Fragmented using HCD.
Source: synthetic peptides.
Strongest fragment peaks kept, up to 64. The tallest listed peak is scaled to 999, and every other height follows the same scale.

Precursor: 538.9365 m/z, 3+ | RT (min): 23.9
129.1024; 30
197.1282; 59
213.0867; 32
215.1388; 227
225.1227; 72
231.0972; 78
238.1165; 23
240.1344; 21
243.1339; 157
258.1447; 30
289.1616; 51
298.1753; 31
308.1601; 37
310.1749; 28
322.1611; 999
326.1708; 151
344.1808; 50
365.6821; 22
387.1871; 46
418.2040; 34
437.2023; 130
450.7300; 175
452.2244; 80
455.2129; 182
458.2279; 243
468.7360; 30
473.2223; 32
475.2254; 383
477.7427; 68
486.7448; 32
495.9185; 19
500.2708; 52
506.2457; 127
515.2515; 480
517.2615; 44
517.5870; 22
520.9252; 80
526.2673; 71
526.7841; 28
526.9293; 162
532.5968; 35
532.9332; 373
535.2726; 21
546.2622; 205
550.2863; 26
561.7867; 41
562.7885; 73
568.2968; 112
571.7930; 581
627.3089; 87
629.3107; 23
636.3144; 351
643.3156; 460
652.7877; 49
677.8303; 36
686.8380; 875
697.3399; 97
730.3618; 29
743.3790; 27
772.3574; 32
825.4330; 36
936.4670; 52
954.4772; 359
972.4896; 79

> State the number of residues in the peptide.
Length: 14 residues.

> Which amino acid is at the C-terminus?
R (arginine).

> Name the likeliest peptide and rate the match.
ELTELEKEPAGENR
Estimated probability: 99%
Not ruled out: none found

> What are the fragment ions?
int(TE-H2O)	213.0867
a2	215.1388
b2-H2O	225.1227
int(TE)	231.0972
y4++	238.1165
int(EK-H2O)	240.1344
b2	243.1339
int(EK)	258.1447
y2	289.1616
y6++	322.1611
b3-H2O	326.1708
b3	344.1808
int(EKE)	387.1871
y3	418.2040
y8++	450.7300
b4-H2O	455.2129
y12+++	458.2279
b4	473.2223
y4	475.2254
b8-H2O++	477.7427
b8++	486.7448
y13+++	495.9185
int(ELEK)	500.2708
y9-H2O++	506.2457
y9++	515.2515
b9-H2O++	526.2673
parent-H2O+++	532.9332
b9++	535.2726
y5	546.2622
b10-H2O++	561.7867
y10-H2O++	562.7885
b5-H2O	568.2968
y10++	571.7930
y11-H2O++	627.3089
y11++	636.3144
y6	643.3156
y12-H2O++	677.8303
y12++	686.8380
b6-H2O	697.3399
y13++	743.3790
y7	772.3574
b7-H2O	825.4330
b8-H2O	954.4772
b8	972.4896